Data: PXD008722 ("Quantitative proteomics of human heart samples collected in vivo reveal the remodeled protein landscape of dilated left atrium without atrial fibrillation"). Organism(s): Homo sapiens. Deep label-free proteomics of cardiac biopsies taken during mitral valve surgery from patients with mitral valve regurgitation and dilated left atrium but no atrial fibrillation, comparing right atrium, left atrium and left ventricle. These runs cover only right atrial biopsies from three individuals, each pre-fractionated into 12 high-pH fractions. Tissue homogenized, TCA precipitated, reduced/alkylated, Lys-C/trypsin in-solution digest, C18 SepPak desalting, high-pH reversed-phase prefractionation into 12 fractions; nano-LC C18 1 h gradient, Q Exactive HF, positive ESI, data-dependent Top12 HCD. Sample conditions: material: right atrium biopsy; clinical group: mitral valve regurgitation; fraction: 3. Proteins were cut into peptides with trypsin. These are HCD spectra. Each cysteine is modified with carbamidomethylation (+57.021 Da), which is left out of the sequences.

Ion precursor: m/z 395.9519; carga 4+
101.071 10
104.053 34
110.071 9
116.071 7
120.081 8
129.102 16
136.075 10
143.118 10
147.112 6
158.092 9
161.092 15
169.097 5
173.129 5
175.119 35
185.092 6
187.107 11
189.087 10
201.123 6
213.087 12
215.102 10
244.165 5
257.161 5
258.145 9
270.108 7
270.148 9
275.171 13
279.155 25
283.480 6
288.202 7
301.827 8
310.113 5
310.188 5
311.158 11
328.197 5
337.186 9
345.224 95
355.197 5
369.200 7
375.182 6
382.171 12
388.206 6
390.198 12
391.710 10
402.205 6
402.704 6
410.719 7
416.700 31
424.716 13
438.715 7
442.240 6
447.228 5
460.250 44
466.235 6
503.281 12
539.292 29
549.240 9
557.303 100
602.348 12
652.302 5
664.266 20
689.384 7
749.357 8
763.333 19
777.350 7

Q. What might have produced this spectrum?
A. VDGHKDIQMPDGIR
Probability: 0.99

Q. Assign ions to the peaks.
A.
m/z 557.30: y5+
m/z 345.22: y3+
m/z 460.25: y4+
m/z 175.12: y1+
m/z 104.05: imm M
m/z 539.29: y5-H2O+
m/z 279.16: y5++
m/z 213.09: internal-PD
m/z 187.11: a2+
m/z 215.10: b2+
m/z 101.07: imm Q
m/z 270.15: y5-H2O++
m/z 110.07: imm H
m/z 158.09: y1-NH3+
m/z 270.11: internal-PDG
m/z 288.20: y2+
m/z 438.72: b8-NH3++
m/z 442.24: y4-H2O+
m/z 185.09: internal-PD-CO
m/z 310.11: internal-DGH
m/z 652.30: b6+
m/z 328.20: y3-NH3+
m/z 447.23: b8++